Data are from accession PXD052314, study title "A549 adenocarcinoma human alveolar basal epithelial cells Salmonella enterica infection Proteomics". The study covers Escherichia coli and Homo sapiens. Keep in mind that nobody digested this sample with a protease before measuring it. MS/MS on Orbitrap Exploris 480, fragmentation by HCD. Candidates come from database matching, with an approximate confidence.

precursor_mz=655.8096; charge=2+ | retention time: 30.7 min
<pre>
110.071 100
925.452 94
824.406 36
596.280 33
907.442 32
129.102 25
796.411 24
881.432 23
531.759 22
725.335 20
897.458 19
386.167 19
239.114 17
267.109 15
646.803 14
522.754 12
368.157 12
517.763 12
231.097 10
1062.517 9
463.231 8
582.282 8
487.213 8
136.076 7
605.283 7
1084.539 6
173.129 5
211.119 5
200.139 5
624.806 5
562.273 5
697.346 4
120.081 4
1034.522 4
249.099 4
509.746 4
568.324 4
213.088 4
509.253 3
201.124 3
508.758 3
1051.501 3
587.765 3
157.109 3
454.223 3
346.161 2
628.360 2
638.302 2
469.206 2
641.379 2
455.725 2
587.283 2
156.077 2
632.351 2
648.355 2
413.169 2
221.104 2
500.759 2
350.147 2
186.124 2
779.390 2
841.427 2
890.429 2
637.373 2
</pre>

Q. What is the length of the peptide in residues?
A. Length: 11 residues.

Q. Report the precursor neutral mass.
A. 1309.605 Da [(m/z − 1.00728) × 2].

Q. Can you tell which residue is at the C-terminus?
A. The residue is threonine (T).

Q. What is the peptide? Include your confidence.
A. {"RNFGSYVTHET": 0.99}

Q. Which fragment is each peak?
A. 110.07 -> H immonium | 120.08 -> F immonium | 136.08 -> Y immonium | 173.13 -> VT-CO internal | 201.12 -> VT internal | 211.12 -> TH-CO internal | 221.10 -> TH-H2O internal | 231.10 -> y2-H2O | 239.11 -> TH internal | 249.10 -> HE-H2O internal | 267.11 -> HE internal | 368.16 -> y3-H2O | 386.17 -> y3 | 454.22 -> b8-H2O++ | 463.23 -> b8++ | 469.21 -> y4-H2O | 487.21 -> y4 | 522.75 -> b9-H2O++ | 531.76 -> b9++ | 562.27 -> b5 | 587.77 -> b10-NH3++ | 596.28 -> b10++ | 646.80 -> precursor-H2O++ | 697.35 -> a6 | 725.34 -> b6 | 796.41 -> a7 | 824.41 -> b7 | 897.46 -> a8 | 907.44 -> b8-H2O | 925.45 -> b8 | 1034.52 -> a9 | 1062.52 -> b9

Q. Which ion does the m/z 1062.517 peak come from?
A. Ion: b9. m/z: 1062.517. Corresponds to the first 9 residues (RNFGSYVTH), charge 1+.